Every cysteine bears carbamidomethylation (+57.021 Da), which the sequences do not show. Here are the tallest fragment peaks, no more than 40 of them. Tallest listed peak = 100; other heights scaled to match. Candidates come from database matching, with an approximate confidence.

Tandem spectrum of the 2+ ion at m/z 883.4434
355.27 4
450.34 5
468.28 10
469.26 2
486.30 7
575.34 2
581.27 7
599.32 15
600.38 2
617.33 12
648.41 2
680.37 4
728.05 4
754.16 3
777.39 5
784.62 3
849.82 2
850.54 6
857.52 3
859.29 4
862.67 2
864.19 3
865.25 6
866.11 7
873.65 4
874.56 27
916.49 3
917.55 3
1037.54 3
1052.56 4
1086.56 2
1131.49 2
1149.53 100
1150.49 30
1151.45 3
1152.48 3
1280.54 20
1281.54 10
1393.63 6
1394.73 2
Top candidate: SATILMPSDGIYEAAAR - 0.90
Calculated mass: 1764.8716 Da | Error: +0.3 ppm | Bonds covered: 6 of 16 | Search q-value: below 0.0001 | Precursor neutral mass: 1764.872 Da
Annotated peaks: y6 680.37, y8 850.54, y10 1052.56, y11 1149.53, y11(2+) 575.34, y12 1280.54, y13 1393.63, b5 486.30, b6 617.33, b9 916.49, b11 1086.56, y11-H2O 1131.49, b4-H2O 355.27, b5-H2O 468.28, b6-H2O 599.32, prec-H2O(2+) 874.56, b6-H2O+i 600.38, y11+i 1150.49, y12+i 1281.54, y13+i 1394.73

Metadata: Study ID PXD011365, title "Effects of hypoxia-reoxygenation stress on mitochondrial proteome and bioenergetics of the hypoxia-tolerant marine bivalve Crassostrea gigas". Species: Magallana gigas. The sample: material: gill mitochondria; extract: phosphoprotein-enriched mitochondrial proteins. The peptides come from proteins digested with trypsin. Expect fragment mass errors of up to 0.5 m/z.